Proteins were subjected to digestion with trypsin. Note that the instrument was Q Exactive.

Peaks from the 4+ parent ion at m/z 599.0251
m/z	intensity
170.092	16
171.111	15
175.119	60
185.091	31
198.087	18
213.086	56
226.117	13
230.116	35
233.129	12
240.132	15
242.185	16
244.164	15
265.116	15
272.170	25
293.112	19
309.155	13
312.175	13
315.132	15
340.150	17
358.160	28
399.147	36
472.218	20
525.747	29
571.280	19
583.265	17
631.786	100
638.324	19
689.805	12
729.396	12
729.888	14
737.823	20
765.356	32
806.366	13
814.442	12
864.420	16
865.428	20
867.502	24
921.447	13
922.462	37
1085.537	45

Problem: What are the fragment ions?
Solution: 175.119 is y1 +R, 312.175 is y2 +H, 571.280 is y4 +C[Carbamidomethyl]V, 765.356 is y6 +GH, 864.420 is y7 +V, 525.747 is y9(2+) +AD, 583.265 is y10(2+) +D, 631.786 is y11(2+) +P, 737.823 is y13(2+) +PD, 171.111 is b2 +GL, 806.366 is b7, 399.147 is DPDA internal

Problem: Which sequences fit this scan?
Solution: GLQSQYELPDPDADVGHC[Carbamidomethyl]VHR
ID confidence: firm
Lower-ranked matches: none

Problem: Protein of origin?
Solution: Exo-alpha-sialidase (NITMOv2_0447, A0A0K2G7E8), residues 221 to 241.